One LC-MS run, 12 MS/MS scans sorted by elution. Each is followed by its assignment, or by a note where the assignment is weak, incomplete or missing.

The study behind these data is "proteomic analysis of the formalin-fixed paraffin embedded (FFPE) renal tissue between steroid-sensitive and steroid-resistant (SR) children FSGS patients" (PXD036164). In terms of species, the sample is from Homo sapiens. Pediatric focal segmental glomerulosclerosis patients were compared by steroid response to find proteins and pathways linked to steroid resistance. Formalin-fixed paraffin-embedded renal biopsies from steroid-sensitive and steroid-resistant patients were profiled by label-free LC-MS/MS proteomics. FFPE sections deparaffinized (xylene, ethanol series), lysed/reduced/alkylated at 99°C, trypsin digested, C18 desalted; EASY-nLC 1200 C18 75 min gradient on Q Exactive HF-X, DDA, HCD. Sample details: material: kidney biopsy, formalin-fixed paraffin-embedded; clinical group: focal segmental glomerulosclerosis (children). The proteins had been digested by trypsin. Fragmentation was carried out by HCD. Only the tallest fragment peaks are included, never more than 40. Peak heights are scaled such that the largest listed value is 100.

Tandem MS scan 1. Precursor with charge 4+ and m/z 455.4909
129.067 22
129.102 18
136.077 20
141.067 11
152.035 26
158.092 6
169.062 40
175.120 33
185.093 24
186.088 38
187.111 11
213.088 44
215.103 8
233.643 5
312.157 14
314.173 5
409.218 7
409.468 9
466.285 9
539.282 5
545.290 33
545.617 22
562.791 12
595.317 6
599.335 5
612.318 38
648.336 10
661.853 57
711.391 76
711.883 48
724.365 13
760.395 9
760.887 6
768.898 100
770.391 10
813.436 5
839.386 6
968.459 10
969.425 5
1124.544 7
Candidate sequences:
1) GQPDVVVK(me2)EDEEYKR (confidence 0.85)
Mods: dimethylation on K8 | Precursor error: +10.2 ppm | Stretches of unproven order: G1-Q2, K8-E9, Y13-K14
Assigned peaks: 136.077 imm. Y | 158.092 a2 | 169.062 b2-NH3 | 175.120 y1 | 185.093 internal PD-CO | 186.088 b2 | 213.088 internal PD | 215.103 internal DV | 233.643 y3²⁺ | 312.157 internal PDV | 314.173 internal DVV | 409.218 y13⁴⁺ | 409.468 y13⁴⁺ iso1 | 466.285 y3 | 539.282 b10-H2O²⁺ | 545.290 y13³⁺ | 562.791 y8²⁺ | 595.317 y4 | 612.318 y9²⁺ | 661.853 y10²⁺ | 711.391 y11²⁺ | 724.365 y5 | 760.395 y12-NH3²⁺ | 768.898 y12²⁺ | 839.386 y6 | 1124.544 y8

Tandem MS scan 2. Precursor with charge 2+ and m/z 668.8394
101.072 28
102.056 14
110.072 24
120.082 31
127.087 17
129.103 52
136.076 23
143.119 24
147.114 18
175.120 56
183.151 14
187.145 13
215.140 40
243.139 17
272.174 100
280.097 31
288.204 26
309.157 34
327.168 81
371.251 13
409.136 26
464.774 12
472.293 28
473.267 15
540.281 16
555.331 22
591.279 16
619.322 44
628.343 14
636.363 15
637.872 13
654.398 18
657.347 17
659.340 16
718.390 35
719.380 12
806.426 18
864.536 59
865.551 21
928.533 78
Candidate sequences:
1) KC(triox)EPIVM(ox)TVPR (confidence 0.90)
Mods: trioxidation on C2 and oxidation on M7 | Precursor error: +8.7 ppm | Stretches of unproven order: K1-C2, P4-I5, T8-V9
Assigned peaks: 102.056 imm. E | 175.120 y1 | 272.174 y2 | 280.097 b2 | 409.136 b3 | 464.774 y8²⁺ | 472.293 y4 | 555.331 y5-CH4SO | 619.322 y5 | 654.398 y6-CH4SO | 718.390 y6 | 864.536 y8-CH4SO | 928.533 y8

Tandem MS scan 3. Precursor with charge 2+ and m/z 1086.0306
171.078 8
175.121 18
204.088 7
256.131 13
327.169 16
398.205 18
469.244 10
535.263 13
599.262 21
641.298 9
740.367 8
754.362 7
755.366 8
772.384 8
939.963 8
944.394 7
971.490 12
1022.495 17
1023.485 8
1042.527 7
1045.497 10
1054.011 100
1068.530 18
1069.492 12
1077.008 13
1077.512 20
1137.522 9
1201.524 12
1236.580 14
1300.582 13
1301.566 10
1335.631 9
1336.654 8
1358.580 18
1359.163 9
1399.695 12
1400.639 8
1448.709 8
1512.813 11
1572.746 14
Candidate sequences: unassigned

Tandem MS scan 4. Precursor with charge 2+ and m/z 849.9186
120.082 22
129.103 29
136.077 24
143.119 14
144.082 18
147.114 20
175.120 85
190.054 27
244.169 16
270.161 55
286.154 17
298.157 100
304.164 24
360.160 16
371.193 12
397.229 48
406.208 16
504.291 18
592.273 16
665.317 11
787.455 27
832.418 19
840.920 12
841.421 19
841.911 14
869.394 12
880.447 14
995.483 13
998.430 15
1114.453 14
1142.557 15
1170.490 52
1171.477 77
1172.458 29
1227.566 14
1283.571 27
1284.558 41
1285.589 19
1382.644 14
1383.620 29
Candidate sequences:
1) AAVEWFDGK(me)DFQGSK (confidence 0.30)
2) AAVEWFDGKD(me)FQGSK (confidence 0.10)
Same sequence; the site is what is uncertain.
Assigned peaks (first sequence): 120.082 imm. F | 129.103 y1-H2O | 147.114 y1 | 371.193 b4 | 840.920 precursor-H2O²⁺ | 841.421 precursor-H2O²⁺ iso1 | 880.447 y8 | 995.483 y9 | 1142.557 y10

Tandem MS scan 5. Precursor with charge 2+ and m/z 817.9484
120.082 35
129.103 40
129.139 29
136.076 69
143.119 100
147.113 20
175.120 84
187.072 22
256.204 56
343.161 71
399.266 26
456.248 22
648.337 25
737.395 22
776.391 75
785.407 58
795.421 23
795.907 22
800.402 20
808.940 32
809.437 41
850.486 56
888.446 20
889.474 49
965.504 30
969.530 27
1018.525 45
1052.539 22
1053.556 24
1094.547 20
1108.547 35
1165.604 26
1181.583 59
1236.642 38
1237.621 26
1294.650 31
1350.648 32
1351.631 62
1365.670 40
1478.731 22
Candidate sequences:
1) K(me)LE(me)AAEDIAYQLSR (confidence 0.90)
Mods: methylation on K1 and methylation on E3 | Precursor error: +9.0 ppm | Stretches of unproven order: K1-L2, Y10-S13
Assigned peaks: 136.076 imm. Y | 175.120 y1 | 256.204 b2 | 399.266 b3 | 648.337 y5-H2O | 737.395 y6 | 785.407 b7 | 808.940 precursor-H2O²⁺ | 809.437 precursor-NH3²⁺ | 850.486 y7 | 965.504 y8 | 969.530 b9 | 1094.547 y9 | 1165.604 y10 | 1236.642 y11

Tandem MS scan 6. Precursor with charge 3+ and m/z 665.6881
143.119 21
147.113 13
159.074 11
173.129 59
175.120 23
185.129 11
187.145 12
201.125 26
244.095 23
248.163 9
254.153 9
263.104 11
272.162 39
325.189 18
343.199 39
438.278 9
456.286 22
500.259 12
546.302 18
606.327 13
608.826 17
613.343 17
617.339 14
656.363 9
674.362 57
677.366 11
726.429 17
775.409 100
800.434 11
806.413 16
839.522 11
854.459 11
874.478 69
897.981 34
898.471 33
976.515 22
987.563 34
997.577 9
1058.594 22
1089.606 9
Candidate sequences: not identified

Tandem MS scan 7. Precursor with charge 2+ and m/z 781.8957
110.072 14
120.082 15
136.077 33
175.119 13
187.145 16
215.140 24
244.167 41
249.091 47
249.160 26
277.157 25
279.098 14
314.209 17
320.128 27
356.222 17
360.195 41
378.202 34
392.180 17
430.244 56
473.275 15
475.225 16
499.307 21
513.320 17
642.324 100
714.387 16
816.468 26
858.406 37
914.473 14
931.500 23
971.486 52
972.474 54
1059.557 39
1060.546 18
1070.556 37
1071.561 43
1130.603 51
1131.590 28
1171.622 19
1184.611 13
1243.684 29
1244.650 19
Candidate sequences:
1) (fo)-SYLTEQVNQDLPK (confidence 0.35)
Assigned peaks: 136.077 imm. Y | 244.167 y2 | 279.098 b2 | 392.180 b3 | 475.225 b4-H2O | 714.387 y6 | 1070.556 y9 | 1071.561 y9 iso1

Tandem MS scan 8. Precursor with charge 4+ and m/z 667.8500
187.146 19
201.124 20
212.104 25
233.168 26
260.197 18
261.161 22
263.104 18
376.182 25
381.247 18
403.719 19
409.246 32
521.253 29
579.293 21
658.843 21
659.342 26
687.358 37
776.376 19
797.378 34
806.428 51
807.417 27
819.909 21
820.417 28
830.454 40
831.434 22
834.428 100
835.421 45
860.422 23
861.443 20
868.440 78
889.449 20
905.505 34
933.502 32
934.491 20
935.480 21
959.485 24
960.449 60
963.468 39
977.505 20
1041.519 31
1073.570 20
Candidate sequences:
1) YVRPGGGFVPNFQLFEK(me)GDVNGEK (confidence 0.20)
2) YVRPGGGFVPNFQLFE(me)KGDVNGEK (confidence 0.05)
3) YVRPGGGFVPNFQLFEKGDVNGE(me)K (confidence 0.05)
4) YVRPGGGFVPNFQLFEKGD(me)VNGEK (confidence 0.05)
Same sequence; the site is what is uncertain.
Assigned peaks (first sequence): 212.104 internal PGG | 579.293 y15³⁺ | 687.358 b7 | 806.428 a8 | 819.909 y14²⁺ | 820.417 y14²⁺ iso1 | 831.434 b15-H2O²⁺ | 834.428 b8 | 868.440 y15²⁺ | 905.505 a9 | 933.502 b9

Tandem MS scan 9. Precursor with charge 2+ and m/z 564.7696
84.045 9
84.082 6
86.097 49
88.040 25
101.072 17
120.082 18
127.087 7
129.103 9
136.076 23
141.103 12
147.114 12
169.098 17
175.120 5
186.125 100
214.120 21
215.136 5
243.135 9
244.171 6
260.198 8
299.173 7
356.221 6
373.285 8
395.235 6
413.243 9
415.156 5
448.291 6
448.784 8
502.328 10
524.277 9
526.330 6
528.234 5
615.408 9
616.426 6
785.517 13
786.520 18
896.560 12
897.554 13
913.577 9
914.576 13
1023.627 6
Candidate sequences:
1) (fo)-VYNEAGVTFT (confidence 0.35)
Assigned peaks: 84.045 imm. E-H2O | 120.082 imm. F | 136.076 imm. Y | 524.277 y5

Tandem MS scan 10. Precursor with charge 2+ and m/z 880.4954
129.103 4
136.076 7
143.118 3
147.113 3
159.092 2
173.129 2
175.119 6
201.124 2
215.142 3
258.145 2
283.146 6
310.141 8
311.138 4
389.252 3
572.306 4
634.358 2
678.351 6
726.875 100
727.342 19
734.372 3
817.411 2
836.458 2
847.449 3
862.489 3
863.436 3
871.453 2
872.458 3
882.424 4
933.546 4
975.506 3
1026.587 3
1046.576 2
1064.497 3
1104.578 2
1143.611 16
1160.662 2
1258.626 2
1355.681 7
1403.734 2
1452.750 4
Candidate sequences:
1) LGSVNENLSVLLM(ox)AK(fo)K (confidence 0.30)
Assigned peaks: 129.103 y1-H2O | 143.118 a2 | 147.113 y1 | 258.145 b3 | 634.358 y5 | 933.546 y8 | 1160.662 y10 | 1403.734 y12

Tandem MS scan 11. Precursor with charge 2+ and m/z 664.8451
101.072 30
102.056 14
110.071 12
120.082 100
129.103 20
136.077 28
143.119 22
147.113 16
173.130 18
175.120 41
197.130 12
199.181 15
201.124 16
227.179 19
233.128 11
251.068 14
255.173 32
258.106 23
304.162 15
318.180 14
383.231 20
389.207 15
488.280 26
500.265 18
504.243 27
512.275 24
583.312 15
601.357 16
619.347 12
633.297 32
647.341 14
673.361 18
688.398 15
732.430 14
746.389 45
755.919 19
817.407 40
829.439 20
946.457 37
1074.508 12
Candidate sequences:
1) (fo)-LLQEALEAEER (confidence 0.90)
Mods: formylation on the N-terminus | Precursor error: +10.3 ppm | Stretches of unproven order: L1-L2, L6-E7, A8-E9
Assigned peaks: 101.072 imm. Q | 102.056 imm. E | 175.120 y1 | 227.179 a2 | 255.173 b2 | 304.162 y2 | 383.231 b3 | 504.243 y4 | 512.275 b4 | 583.312 b5 | 817.407 y7 | 946.457 y8 | 1074.508 y9

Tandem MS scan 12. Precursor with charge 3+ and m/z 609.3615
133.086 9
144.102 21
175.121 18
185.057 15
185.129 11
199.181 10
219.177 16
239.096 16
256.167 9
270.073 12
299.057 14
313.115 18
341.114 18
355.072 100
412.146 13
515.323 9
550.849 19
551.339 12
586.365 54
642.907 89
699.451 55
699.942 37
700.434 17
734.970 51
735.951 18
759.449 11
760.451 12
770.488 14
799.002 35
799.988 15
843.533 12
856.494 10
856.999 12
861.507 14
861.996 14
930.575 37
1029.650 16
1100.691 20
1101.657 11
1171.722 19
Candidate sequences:
1) NDGAAILAAVSSIAQK(me2)IR (confidence 0.80)
Assigned peaks: 175.121 y1 | 185.129 internal AI | 256.167 internal AAI | 270.073 b3-NH3 | 341.114 b4-NH3 | 412.146 b5-NH3 | 515.323 y9²⁺ | 550.849 y10²⁺ | 586.365 y11²⁺ | 642.907 y12²⁺ | 699.451 y13²⁺ | 734.970 y14²⁺ | 770.488 y15²⁺ | 799.002 y16²⁺ | 843.533 y7 | 930.575 y8 | 1029.650 y9 | 1100.691 y10 | 1171.722 y11